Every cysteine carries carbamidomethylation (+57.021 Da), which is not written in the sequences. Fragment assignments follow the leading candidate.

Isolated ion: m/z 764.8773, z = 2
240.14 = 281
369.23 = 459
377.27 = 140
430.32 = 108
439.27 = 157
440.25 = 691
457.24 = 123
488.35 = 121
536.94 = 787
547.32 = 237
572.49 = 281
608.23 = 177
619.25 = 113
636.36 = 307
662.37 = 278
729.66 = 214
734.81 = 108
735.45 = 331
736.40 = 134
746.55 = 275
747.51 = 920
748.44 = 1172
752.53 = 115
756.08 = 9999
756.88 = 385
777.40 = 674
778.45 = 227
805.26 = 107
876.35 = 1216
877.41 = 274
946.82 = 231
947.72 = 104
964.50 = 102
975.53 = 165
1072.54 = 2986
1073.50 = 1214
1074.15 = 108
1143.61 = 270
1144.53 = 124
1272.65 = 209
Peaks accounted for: 756.08 precursor-H2O²⁺ | 1072.54 y10 | 876.35 y8 | 1073.50 y10 isotope | 536.94 y10²⁺ | 440.25 b4-NH3 | 777.40 y7 | 369.23 b3-NH3 | 735.45 b7-NH3 | 636.36 b6-NH3 | 572.49 y11²⁺ | 240.14 b2-NH3 | 662.37 y6 | 877.41 y8 isotope | 1143.61 y11 | 547.32 y5 | 778.45 y7 isotope | 1272.65 y12 | 377.27 y3 | 736.40 b7-NH3 isotope | 1144.53 y11 isotope | 457.24 b4
Suggested sequence: QQEAPVVDDLGTEK
How sure: 99%
Mods: none; Precursor mass error: -1.1 ppm; Share of listed intensity explained: 82%; Backbone bonds with an ion: 8 of 13; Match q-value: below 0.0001; Protein match: Spectrin alpha chain (CGI_10025721, K1R401); Residues: 971-984; Precursor neutral mass: 1527.740 Da; Order taken from the database: P5-V6, L10-G11, T12-K14

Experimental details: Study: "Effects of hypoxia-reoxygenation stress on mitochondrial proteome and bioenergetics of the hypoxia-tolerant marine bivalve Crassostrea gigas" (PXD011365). Derived from Magallana gigas. Sample conditions: material: gill mitochondria; extract: phosphoprotein-enriched mitochondrial proteins. Digest: trypsin. Fragment tolerance: 0.5 m/z.